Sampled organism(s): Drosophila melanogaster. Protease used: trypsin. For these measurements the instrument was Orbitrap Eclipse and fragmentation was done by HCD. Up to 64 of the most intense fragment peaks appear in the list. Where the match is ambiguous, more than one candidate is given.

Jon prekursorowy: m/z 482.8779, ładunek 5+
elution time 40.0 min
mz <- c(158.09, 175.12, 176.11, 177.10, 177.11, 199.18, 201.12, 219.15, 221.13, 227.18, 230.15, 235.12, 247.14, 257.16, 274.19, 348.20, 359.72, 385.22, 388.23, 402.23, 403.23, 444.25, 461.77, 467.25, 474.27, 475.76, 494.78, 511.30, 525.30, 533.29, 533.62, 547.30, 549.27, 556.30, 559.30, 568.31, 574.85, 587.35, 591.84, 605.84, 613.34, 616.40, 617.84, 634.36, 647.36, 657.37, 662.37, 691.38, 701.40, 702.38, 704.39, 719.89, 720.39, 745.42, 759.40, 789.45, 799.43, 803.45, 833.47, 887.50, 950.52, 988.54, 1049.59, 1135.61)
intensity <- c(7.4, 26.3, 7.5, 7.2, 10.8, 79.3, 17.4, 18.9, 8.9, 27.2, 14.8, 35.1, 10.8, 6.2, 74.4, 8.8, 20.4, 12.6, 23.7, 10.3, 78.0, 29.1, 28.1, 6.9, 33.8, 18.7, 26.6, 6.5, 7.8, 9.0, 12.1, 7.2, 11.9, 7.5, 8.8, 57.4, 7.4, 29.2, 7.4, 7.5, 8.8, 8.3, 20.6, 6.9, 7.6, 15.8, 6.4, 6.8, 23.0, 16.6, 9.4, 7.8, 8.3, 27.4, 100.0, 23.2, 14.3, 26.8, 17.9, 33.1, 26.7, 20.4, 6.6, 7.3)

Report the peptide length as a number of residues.
22 residues in total.

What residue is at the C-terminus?
R, that is, arginine.

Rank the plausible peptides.
LLPHIKGNVGFVFTKGDLAEVR
P(correct): 0.99

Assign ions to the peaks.
175.12 = y(1), 274.19 = y(2), 403.23 = y(3), 474.27 = y(4), 587.35 = y(5), 702.38 = y(6), 759.40 = y(7), 887.50 = y(8), 444.25 = y(8)++, 988.54 = y(9), 494.78 = y(9)++, 1135.61 = y(10), 568.31 = y(10)++, 617.84 = y(11)++, 691.38 = y(12)++, 719.89 = y(13)++, 227.18 = b(2), 158.09 = y(1)-NH3, 257.16 = y(2)-NH3, 385.22 = y(3)-H2O, 559.30 = y(10)-H2O++, 199.18 = a(2), 219.15 = internal FV-CO, 230.15 = internal TK, 235.12 = internal PH, 247.14 = internal FV, 348.20 = internal LPH, 647.36 = internal PHIKGN, 720.39 = y(13)++ isotope